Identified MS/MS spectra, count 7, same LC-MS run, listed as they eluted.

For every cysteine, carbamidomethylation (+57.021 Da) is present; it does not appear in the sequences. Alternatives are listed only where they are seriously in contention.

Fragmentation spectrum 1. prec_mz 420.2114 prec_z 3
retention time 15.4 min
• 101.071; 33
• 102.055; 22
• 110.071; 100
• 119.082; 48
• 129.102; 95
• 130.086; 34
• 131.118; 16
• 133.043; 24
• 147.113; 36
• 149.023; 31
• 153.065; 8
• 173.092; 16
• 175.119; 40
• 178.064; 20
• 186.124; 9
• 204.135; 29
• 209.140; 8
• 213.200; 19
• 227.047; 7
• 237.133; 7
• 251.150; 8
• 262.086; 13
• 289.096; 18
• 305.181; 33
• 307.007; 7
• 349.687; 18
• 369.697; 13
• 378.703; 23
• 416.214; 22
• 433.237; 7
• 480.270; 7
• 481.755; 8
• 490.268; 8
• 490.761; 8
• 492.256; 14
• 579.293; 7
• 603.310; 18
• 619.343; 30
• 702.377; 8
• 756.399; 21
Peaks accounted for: y1 147.113; y2 204.135; y3 305.181; y4 433.237; y6 619.343; y7 756.399; y7(2+) 378.703; y10(2+) 579.293; b2 262.086; y1-18 129.102; y1-17 130.086; y2-18 186.124; y4-17 416.214; y7-18(2+) 369.697; y9-18(2+) 490.268; y9-17(2+) 490.761; int(LH) 251.150; int(CQ) 289.096; imm Q 101.071; imm H 110.071; imm C(cam) 133.043
Candidate peptides:
- TCQLHSVQTGK - 0.99
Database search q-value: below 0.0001

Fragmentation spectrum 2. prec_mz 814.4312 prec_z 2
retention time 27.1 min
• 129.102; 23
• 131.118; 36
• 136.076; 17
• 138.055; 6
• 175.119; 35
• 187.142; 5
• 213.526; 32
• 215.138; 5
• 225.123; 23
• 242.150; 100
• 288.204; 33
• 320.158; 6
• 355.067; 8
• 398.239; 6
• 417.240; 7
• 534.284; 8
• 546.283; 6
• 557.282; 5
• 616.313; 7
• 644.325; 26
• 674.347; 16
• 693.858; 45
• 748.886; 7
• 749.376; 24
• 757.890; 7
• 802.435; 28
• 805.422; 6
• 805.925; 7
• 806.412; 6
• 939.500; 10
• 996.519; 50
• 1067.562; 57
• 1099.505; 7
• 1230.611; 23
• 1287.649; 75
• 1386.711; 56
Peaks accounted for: y1 175.119; y2 288.204; y3 417.240; y4 546.283; y5 674.347; y6 802.435; y7 939.500; y8 996.519; y9 1067.562; y9(2+) 534.284; y10 1230.611; y11 1287.649; y11(2+) 644.325; y12 1386.711; y12(2+) 693.858; y13(2+) 757.890; b2 242.150; b4 398.239; y13-18(2+) 748.886; y13-17(2+) 749.376; b2-17 225.123; p-18(2+) 805.422; p-17(2+) 805.925; int(VGY) 320.158; imm Y 136.076
Candidate peptides:
- LQVGYAGHKQEELR - 0.99
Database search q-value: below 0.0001

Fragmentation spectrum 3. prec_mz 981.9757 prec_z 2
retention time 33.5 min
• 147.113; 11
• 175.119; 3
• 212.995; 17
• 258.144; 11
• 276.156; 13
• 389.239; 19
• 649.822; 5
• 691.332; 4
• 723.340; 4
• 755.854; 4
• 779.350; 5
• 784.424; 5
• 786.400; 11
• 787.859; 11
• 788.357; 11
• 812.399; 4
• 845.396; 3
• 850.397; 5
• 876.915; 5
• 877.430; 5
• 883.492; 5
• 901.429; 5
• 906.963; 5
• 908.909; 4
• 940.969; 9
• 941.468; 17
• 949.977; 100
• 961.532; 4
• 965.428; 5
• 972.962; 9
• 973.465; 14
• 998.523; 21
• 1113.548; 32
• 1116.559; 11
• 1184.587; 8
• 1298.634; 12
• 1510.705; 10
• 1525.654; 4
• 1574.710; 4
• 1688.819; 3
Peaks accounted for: y1 147.113; y2 276.156; y3 389.239; y6 779.350; y7 850.397; y8 965.428; b6 784.424; b7 883.492; b8 998.523; b9 1113.548; b10 1184.587; b11 1298.634; b11(2+) 649.822; b12(2+) 723.340; b13 1574.710; b13(2+) 787.859; b15(2+) 908.909; y2-18 258.144; y7-64 786.400; y8-64 901.429; b13-64 1510.705; p-64(2+) 949.977; p-18(2+) 972.962; p-17(2+) 973.465; b13(2+) M+1 788.357
Candidate peptides:
- RKLQEEVDDANM[Oxidation]ELEK - 0.99
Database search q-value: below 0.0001

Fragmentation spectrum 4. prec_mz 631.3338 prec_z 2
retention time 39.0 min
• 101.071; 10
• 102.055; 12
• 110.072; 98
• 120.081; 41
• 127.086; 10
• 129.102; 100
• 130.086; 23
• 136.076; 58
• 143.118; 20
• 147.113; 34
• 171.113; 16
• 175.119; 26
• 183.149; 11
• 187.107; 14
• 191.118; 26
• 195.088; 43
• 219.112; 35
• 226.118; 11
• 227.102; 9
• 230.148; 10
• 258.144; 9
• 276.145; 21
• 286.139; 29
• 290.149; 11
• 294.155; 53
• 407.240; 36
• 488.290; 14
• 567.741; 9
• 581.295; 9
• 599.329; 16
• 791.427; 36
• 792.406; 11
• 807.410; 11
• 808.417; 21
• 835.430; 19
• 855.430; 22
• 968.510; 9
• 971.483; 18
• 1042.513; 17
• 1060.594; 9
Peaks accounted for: y1 147.113; y7 855.430; b2 195.088; b3 294.155; b4 407.240; b9 968.510; y1-18 129.102; y1-17 130.086; y2-64 230.148; y5-64 581.295; y7-64 791.427; b3-18 276.145; imm H 110.072; imm Y 136.076
Candidate peptides:
- HGVIPLSTYM[Oxidation]K - 0.98
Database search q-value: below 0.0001

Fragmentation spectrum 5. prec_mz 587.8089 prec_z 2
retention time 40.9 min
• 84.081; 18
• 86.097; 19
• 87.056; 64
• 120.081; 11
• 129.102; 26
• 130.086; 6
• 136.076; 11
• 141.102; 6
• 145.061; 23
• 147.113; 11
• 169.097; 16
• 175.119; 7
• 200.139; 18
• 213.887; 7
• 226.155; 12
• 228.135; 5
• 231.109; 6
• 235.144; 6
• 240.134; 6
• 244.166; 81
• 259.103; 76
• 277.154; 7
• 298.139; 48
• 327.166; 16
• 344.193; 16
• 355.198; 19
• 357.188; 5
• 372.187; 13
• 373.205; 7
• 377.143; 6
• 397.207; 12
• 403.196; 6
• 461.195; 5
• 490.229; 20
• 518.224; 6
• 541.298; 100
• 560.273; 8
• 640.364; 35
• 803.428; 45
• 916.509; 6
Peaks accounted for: y1 147.113; y2 244.166; y3 373.205; y5 541.298; y6 640.364; y7 803.428; y8 916.509; b2 145.061; b3 259.103; b4 372.187; y1-18 129.102; y1-17 130.086; y2-18 226.155; y3-18 355.198; b5-17 518.224; a3 231.109; a4 344.193; int(PA-28) 141.102; int(PA) 169.097; int(NI-28) 200.139; int(NI) 228.135; int(IY) 277.154; int(PAE) 298.139; int(VPAE) 397.207; imm K-17 84.081; imm L/I 86.097; imm N 87.056; imm Y 136.076
Candidate peptides:
- SGNIYVPAEPK - 0.99
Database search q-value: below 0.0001

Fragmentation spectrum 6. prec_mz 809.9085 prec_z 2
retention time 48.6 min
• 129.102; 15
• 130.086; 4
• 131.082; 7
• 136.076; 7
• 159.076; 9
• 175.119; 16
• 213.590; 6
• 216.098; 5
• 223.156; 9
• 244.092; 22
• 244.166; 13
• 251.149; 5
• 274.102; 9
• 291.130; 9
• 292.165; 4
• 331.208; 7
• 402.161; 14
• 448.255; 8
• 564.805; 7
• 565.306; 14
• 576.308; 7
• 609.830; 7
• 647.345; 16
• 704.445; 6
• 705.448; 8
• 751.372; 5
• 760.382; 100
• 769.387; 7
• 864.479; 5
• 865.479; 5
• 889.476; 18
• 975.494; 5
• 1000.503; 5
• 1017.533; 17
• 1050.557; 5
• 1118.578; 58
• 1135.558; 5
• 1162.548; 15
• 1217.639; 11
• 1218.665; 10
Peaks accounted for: y1 175.119; y4 448.255; y5 576.308; y6 647.345; y8 889.476; y9 1017.533; y10 1118.578; y11 1217.639; b2 159.076; b3 274.102; b4 402.161; y9-17 1000.503; a2 131.082
Candidate peptides:
- SADQVTQELAQTTAR - 0.99
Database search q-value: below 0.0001

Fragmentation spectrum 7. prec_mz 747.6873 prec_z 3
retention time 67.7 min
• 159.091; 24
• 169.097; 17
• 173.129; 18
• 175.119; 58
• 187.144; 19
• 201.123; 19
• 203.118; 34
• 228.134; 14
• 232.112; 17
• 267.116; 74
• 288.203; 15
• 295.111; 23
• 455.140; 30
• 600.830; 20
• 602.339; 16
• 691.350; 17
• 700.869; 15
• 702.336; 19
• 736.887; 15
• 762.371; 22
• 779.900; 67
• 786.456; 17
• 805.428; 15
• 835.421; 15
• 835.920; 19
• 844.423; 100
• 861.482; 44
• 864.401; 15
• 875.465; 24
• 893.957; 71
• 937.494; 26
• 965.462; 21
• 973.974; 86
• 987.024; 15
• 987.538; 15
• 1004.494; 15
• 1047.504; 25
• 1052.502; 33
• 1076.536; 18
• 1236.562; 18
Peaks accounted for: y1 175.119; y2 288.203; y6 786.456; y9(2+) 600.830; y11(2+) 700.869; y13(2+) 779.900; y14(2+) 844.423; y15(2+) 893.957; y16(2+) 973.974; y17(2+) 1047.504; b2 295.111; b3 455.140; y14-18(2+) 835.421; y16-17(2+) 965.462; a2 267.116; imm W 159.091; y14-18(2+) M+1 835.920
Candidate peptides:
- M[Oxidation]FCVESAAEREEWIQAIR - 0.99
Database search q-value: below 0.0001

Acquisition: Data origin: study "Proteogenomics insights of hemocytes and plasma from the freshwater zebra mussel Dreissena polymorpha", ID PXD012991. Species of origin: Dreissena polymorpha. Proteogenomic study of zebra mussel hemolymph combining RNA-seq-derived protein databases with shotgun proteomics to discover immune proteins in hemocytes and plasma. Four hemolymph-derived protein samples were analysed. Digestion of the proteins employed trypsin. The instrument in this experiment was Q Exactive.